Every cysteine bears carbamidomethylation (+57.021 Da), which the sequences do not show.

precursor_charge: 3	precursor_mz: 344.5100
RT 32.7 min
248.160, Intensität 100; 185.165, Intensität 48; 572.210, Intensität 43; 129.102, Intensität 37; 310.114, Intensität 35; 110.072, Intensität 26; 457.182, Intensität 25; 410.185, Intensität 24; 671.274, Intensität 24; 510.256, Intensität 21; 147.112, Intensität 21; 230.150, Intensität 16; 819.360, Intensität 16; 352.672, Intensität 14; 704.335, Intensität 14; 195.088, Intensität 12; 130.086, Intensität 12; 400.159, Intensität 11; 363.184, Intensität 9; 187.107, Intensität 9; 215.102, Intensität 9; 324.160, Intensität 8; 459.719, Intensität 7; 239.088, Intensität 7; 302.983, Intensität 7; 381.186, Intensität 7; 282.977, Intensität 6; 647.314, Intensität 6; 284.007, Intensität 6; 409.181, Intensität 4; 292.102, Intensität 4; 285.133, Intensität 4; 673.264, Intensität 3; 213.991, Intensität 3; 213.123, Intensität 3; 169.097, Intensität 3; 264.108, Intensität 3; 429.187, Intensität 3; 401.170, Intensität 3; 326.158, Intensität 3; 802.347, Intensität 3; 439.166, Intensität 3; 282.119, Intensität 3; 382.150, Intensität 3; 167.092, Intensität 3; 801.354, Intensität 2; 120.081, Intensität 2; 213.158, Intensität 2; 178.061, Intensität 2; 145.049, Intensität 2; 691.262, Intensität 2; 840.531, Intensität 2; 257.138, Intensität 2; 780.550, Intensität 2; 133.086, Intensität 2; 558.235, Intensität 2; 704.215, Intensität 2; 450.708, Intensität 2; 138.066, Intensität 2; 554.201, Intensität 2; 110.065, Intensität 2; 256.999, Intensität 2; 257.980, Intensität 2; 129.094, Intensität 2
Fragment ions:
y1 +K: 147.112
y2 +T: 248.160
y3 +D: 363.184
y4 +F: 510.256
y5 +H: 647.314
y5++: 324.160
y6 +G: 704.335
y6++: 352.672
y7 +D: 819.360
y7++: 410.185
y8++ +V: 459.719
b2 +LV: 213.158
y1-H2O: 129.102
y1-NH3: 130.086
y2-H2O: 230.150
y7-H2O: 801.354
a2: 185.165
internal GH-CO: 167.092
internal VD-CO: 187.107
internal GH: 195.088
internal VD: 215.102
internal HF-CO: 257.138
internal HF: 285.133
internal DGH: 310.114
internal HFD: 400.159
internal VDGH: 409.181
internal DGHF: 457.182
H immonium: 110.072
F immonium: 120.081
ID: LVDGHFDTK (secure)
Calculated monoisotopic mass: 1030.5084 Da
Precursor error: -0.2 ppm
Protein's organism: Homo sapiens

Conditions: Sample source (organism): Homo sapiens. MS/MS fragmentation: HCD.